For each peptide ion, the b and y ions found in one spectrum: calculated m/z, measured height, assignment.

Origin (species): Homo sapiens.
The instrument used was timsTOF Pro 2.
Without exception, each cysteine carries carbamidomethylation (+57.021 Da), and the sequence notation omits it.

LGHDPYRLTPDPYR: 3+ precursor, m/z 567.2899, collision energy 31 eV
308.172 | 9 (b3+)
338.182 | 8 (y2+)
423.199 | 9 (b4+)
435.235 | 100 (y3+)
509.277 | 18 (y8++)
527.277 | 20 (b9++)
550.262 | 8 (y4+)
633.317 | 9 (b11++)
639.336 | 35 (y10++)
647.315 | 18 (y5+)
696.849 | 17 (y11++)
748.362 | 12 (y6+)
765.378 | 4 (y12++)
793.889 | 22 (y13++)

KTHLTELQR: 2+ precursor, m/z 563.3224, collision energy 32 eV
416.262 | 52 (y3+)
480.293 | 29 (b4+)
545.304 | 48 (y4+)
646.352 | 100 (y5+)
710.383 | 13 (b6+)
759.436 | 84 (y6+)
896.495 | 21 (y7+)
997.543 | 58 (y8+)

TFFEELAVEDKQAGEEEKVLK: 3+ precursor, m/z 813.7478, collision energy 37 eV
249.123 | 100 (b2+)
260.197 | 33 (y2+)
359.265 | 35 (y3+)
396.192 | 59 (b3+)
437.748 | 33 (y7++)
487.360 | 14 (y4+)
525.234 | 69 (b4+)
616.403 | 40 (y5+)
629.854 | 16 (y11++)
654.277 | 59 (b5+)
745.445 | 52 (y6+)
751.888 | 44 (y13++)
801.423 | 31 (y14++)
836.941 | 48 (y15++)
838.398 | 12 (b7+)
893.483 | 77 (y16++)
931.509 | 26 (y8+)
958.005 | 28 (y17++)
1002.547 | 27 (y9+)
1022.526 | 33 (y18++)
1066.509 | 32 (b9+)
1096.060 | 100 (y19++)
1130.605 | 25 (y10+)
1169.594 | 26 (y20++)
1258.700 | 31 (y11+)

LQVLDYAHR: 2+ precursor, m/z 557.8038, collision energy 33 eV
242.150 | 32 (b2+)
312.178 | 29 (y2+)
383.215 | 70 (y3+)
546.278 | 46 (y4+)
661.305 | 59 (y5+)
774.389 | 60 (y6+)
873.458 | 100 (y7+)

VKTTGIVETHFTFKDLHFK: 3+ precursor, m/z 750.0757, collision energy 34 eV
228.171 | 50 (b2+)
431.240 | 7 (y3+)
533.798 | 19 (b10++)
544.324 | 17 (y4+)
591.819 | 20 (y9++)
600.372 | 15 (b6+)
657.856 | 9 (b12++)
659.351 | 7 (y5+)
660.348 | 18 (y10++)
699.440 | 27 (b7+)
710.872 | 29 (y11++)
787.446 | 26 (y6+)
824.928 | 35 (y13++)
828.483 | 35 (b8+)
852.951 | 16 (b15++)
934.515 | 18 (y7+)
960.504 | 26 (y16++)
978.023 | 9 (b17++)
1011.028 | 100 (y17++)
1035.562 | 7 (y8+)
1589.869 | 15 (b14+)

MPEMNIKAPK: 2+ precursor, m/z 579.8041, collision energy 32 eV
315.203 | 48 (y3+)
358.143 | 45 (b3+)
443.298 | 19 (y4+)
489.184 | 55 (b4+)
556.382 | 41 (y5+)
670.425 | 47 (y6+)
716.311 | 47 (b6+)
801.465 | 100 (y7+)
844.406 | 40 (b7+)
930.508 | 62 (y8+)
1027.560 | 43 (y9+)

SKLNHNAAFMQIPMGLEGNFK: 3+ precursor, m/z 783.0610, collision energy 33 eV
496.747 | 55 (y9++)
553.289 | 25 (y10++)
557.777 | 78 (b10++)
594.288 | 41 (y5+)
621.806 | 22 (b11++)
678.348 | 40 (b12++)
764.394 | 10 (y7+)
765.400 | 100 (b7+)
992.487 | 29 (y9+)
1027.501 | 44 (b19++)
1105.571 | 23 (y10+)
1114.546 | 9 (b10+)
1233.630 | 31 (y11+)
1242.605 | 29 (b11+)
1355.689 | 32 (b12+)

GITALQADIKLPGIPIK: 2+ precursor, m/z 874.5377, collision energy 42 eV
343.198 | 27 (b4+)
357.250 | 52 (y3+)
456.282 | 13 (b5+)
470.334 | 33 (y4+)
584.340 | 16 (b6+)
624.408 | 28 (y6+)
655.377 | 68 (b7+)
770.404 | 60 (b8+)
865.587 | 32 (y8+)
978.671 | 16 (y9+)
1093.698 | 76 (y10+)
1124.667 | 15 (b11+)
1164.735 | 100 (y11+)
1278.742 | 20 (b13+)
1292.794 | 15 (y12+)
1391.826 | 35 (b14+)

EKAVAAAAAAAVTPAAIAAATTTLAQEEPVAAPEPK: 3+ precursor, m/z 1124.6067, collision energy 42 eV
244.166 | 33 (y2+)
470.261 | 100 (y4+)
541.298 | 89 (y5+)
612.335 | 21 (y6+)
641.362 | 19 (b7+)
682.880 | 46 (b16++)
711.404 | 10 (y7+)
712.399 | 56 (b8+)
739.422 | 19 (b17++)
783.436 | 21 (b9+)
808.456 | 46 (y8+)
810.459 | 31 (b19++)
845.978 | 21 (b20++)
854.473 | 19 (b10+)
925.510 | 9 (b11+)
937.499 | 23 (y9+)
947.026 | 37 (b22++)
997.549 | 57 (b23++)
1024.579 | 23 (b12+)
1066.542 | 41 (y10+)
1089.610 | 28 (b25++)
1124.097 | 9 (y23++)
1125.626 | 22 (b13+)
1153.639 | 60 (b26++)
1194.600 | 49 (y11+)
1218.161 | 43 (b27++)
1265.637 | 31 (y12+)
1282.682 | 24 (b28++)
1331.208 | 9 (b29++)
1378.721 | 47 (y13+)
1380.743 | 9 (b30++)
1401.748 | 38 (y30++)
1416.261 | 10 (b31++)
1451.780 | 62 (b32++)
1479.769 | 27 (y14+)
1548.874 | 10 (b18+)
1564.827 | 22 (b34++)
1580.817 | 32 (y15+)
1681.864 | 10 (y16+)

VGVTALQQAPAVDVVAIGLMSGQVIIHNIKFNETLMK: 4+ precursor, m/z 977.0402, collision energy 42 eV
492.285 | 19 (y4+)
541.334 | 46 (b6+)
800.948 | 46 (y13++)
868.489 | 50 (b9+)
1052.058 | 92 (y18++)
1137.111 | 100 (y20++)
1193.653 | 60 (y21++)
1250.674 | 21 (b13+)
1385.753 | 71 (y25++)
1519.848 | 62 (b16+)
1699.956 | 48 (y14+)

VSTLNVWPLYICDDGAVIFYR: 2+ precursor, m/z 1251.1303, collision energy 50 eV
614.351 | 77 (b6+)
697.403 | 38 (y5+)
800.430 | 100 (b7+)
1173.630 | 67 (b10+)
1215.546 | 80 (y10+)

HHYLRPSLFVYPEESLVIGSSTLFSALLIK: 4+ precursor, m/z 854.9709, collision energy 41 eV
275.125 | 31 (b2+)
486.365 | 78 (y4+)
557.402 | 58 (y5+)
576.309 | 91 (b9++)
625.843 | 18 (b10++)
644.434 | 69 (y6+)
707.374 | 69 (b5+)
707.375 | 72 (b11++)
755.901 | 91 (b12++)
791.503 | 61 (y7+)
820.423 | 18 (b13++)
884.944 | 85 (b14++)
904.587 | 58 (y8+)
928.460 | 19 (b15++)
985.002 | 37 (b16++)
1004.542 | 34 (b8+)
1005.634 | 46 (y9+)
1034.536 | 34 (b17++)
1084.099 | 45 (y20++)
1179.698 | 79 (y11+)
1236.720 | 60 (y12+)
1250.679 | 100 (b10+)
1349.804 | 15 (y13+)
1522.798 | 36 (b27++)

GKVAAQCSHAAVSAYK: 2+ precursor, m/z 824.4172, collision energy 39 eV
356.229 | 100 (b4+)
468.245 | 76 (y4+)
555.325 | 84 (b6+)
567.314 | 43 (y5+)
709.388 | 27 (y7+)
846.447 | 98 (y8+)
1081.521 | 100 (b11+)
1093.510 | 20 (y10+)
1221.568 | 80 (y11+)
1292.605 | 39 (y12+)
1338.658 | 22 (b14+)
1363.642 | 45 (y13+)